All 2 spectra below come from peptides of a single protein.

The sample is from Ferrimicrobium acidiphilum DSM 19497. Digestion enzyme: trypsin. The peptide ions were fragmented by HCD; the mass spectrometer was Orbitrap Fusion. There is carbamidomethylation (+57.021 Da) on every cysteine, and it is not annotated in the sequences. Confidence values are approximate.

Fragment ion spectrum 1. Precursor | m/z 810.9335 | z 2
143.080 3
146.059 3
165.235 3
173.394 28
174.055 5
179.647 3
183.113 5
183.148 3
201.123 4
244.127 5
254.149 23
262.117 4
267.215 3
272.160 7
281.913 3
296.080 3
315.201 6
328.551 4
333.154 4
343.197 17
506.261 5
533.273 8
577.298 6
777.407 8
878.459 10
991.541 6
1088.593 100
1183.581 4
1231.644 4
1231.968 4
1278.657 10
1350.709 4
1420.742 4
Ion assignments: {"y6": 506.261, "y7": 577.298, "y9": 777.407, "y10": 878.459, "y11": 991.541, "y12": 1088.593, "y13": 1278.657, "y15": 1420.742, "b2": 201.123, "b3": 272.160, "b4": 343.197, "b5": 533.273, "b2-H2O": 183.113, "b3-H2O": 254.149, "a4": 315.201, "internal AA": 143.080, "internal TAA": 244.127, "internal AW(+3.99)": 262.117, "internal AAW(+3.99)": 333.154}
Proposed sequence: VTAAW(+3.99)PITSIAAGSSGK 0.90

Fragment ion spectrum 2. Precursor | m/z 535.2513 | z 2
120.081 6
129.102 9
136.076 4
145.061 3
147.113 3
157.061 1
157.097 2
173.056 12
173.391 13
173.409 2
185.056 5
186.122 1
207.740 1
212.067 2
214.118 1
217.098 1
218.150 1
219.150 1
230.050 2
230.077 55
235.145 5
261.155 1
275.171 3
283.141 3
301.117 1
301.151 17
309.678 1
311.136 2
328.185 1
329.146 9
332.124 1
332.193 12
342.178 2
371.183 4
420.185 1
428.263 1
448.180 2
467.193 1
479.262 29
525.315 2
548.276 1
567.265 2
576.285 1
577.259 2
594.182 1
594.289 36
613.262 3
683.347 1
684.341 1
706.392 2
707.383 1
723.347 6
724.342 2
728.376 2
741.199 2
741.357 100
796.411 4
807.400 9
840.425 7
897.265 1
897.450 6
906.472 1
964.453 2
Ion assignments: {"y1": 147.113, "y2": 218.150, "y3": 275.171, "y4": 332.193, "y5": 479.262, "y6": 594.289, "y7": 741.357, "y7^2": 371.183, "y8": 840.425, "y9": 897.450, "b2": 173.056, "b3": 230.077, "b4": 329.146, "y1-H2O": 129.102, "y6-NH3": 577.259, "b3-H2O": 212.067, "b4-H2O": 311.136, "a2": 145.061, "a4": 301.151, "internal GV": 157.097, "internal GGV": 214.118, "internal FN(+0.98)FG": 467.193, "immonium F": 120.081}
Proposed sequence: DGGVFN(+0.98)FGGAK 0.99

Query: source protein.
SCP domain-containing protein (FEAC_26540, A0A0D8FR53).

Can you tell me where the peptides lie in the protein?
VTAAWPITSIAAGSSGK (49-65), DGGVFNFGGAK (124-134).

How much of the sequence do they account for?
Coverage 5% (28/618 residues).